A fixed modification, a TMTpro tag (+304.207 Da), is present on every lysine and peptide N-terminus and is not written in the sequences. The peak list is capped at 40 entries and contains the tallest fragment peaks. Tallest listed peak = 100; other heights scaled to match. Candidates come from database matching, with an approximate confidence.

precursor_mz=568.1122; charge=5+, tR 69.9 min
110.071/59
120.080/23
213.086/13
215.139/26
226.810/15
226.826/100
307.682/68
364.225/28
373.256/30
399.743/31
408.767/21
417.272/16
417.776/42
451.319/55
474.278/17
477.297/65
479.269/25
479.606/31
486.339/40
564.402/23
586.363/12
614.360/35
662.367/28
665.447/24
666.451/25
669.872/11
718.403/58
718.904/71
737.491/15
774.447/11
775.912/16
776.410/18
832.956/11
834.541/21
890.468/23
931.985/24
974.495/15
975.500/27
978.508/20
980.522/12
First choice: TAHIALM[Oxidation]DIDPTRLEESHIVVR [90%]
Mods: oxidation on M7; Elemental formula: C117[13C]7H207N33[15N]2O38S; Mass error: +0.3 ppm; Matched intensity: 50%; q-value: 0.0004; Neutral mass: 2835.525 Da; Order not fixed by the main ion series: T1-A2, L6-I9, T12-H18, V20-R22
What each peak is:
110.071: immonium H
307.682: b_3(2+)
364.225: b_4(2+)
373.256: y_3
399.743: b_5(2+)
477.297: b_2
479.269: y_12(3+)
479.606: y_12(3+) isotope
486.339: y_4
586.363: a_3
614.360: b_3
669.872: y_11(2+)
718.403: y_12(2+)
718.904: y_12(2+) isotope
775.912: y_13(2+)
776.410: y_13(2+) isotope

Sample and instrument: Enzyme: trypsin. The instrument in this experiment was Orbitrap Fusion Lumos.